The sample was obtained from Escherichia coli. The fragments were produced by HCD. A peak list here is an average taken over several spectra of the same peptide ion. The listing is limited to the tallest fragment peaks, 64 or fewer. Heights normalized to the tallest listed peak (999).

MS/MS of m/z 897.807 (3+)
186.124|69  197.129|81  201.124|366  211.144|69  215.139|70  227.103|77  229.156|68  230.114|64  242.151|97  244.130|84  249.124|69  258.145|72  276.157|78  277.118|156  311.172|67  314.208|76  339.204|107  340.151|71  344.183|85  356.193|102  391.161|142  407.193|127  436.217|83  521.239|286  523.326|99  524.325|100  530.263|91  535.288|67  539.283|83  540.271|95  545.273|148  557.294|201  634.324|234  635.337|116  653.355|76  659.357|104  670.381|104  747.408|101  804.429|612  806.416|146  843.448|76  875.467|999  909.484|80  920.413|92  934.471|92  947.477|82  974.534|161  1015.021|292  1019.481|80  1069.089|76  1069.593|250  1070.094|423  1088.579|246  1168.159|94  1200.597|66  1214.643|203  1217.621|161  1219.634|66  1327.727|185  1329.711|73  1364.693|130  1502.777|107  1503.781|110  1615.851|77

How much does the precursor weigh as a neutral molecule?
2690.399 Da, where the mass equals 3 times (m/z − 1.00728).

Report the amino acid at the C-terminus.
Lysine, symbol K.

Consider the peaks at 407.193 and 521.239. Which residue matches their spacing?
The distance between the peaks is 114.046, which fits the residue mass of asparagine (N), 114.043.

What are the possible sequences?
SLLNEIKPN(+0.98)GFIFENVAGLLNMEK - 0.99

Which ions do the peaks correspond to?
b(2): 201.12
int AGL: 242.15
int FE-CO: 249.12
y(2)-H2O: 258.15
y(2): 276.16
int FE: 277.12
b(3): 314.21
int FEN: 391.16
y(3): 407.19
y(4): 521.24
int PN(+0.98)GFI: 530.26
b(5)-H2O: 539.28
b(5)-NH3: 540.27
b(5): 557.29
y(5): 634.32
y(5)+i: 635.34
b(6)-NH3: 653.36
b(6): 670.38
y(6): 747.41
y(7): 804.43
y(8): 875.47
y(17)^2: 947.48
y(9): 974.53
y(10): 1088.58
y(11)-NH3: 1200.60
b(11): 1214.64
y(11): 1217.62
b(12): 1327.73
y(12): 1364.69

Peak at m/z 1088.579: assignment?
m/z 1088.579 is labelled y(10), which refers to the last 10 residues (NVAGLLNMEK), charge 1+.